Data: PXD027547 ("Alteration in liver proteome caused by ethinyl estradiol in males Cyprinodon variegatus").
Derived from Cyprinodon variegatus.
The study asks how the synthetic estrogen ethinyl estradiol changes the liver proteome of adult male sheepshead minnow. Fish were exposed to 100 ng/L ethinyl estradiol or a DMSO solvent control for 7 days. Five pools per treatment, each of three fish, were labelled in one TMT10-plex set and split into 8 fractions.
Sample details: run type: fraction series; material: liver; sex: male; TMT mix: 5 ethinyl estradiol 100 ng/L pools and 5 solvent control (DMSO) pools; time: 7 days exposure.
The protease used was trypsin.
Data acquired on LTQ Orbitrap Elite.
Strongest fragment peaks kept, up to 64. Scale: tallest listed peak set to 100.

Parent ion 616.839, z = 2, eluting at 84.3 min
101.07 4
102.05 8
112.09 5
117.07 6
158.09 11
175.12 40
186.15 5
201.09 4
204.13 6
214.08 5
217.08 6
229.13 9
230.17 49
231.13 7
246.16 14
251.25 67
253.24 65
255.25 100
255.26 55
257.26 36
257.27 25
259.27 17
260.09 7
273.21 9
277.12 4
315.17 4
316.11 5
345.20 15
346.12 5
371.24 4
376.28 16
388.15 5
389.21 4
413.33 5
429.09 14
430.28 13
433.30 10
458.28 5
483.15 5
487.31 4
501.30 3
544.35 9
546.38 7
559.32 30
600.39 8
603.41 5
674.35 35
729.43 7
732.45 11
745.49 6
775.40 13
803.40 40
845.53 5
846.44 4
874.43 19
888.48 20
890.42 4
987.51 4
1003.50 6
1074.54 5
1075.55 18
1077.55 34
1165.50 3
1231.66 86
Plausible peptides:
* [+229.1629]-DLTDEAIAR (prob. 0.99)
Modifications: a TMT 6/10/11-plex tag on the N-terminus
Chemical formula: C49[13C]4H90N13[15N]O19
Calculated mass: 1231.6611 Da
Cleavages seen: 7 of 8
Organism: Cyprinodon variegatus
Observed mass: 1231.663 Da
Order taken from the database: T3-D4
Peak annotations: 175.12 (y1 +R) | 246.16 (y2 +A) | 430.28 (y4 +AI) | 775.40 (y7 +TDE) | 888.48 (y8 +L) | 345.20 (b1 +[+229.1629]-D) | 458.28 (b2 +L) | 674.35 (b4 +TD) | 803.40 (b5 +E) | 874.43 (b6 +A) | 987.51 (b7 +I) | 158.09 (y1-NH3) | 229.13 (y2-NH3) | 846.44 (a6) | 316.11 (internal-DEA) | 346.12 (internal-TDE) | 102.05 (immonium E) | 112.09 (immonium R-NH3) | 230.17 (cleaved tag)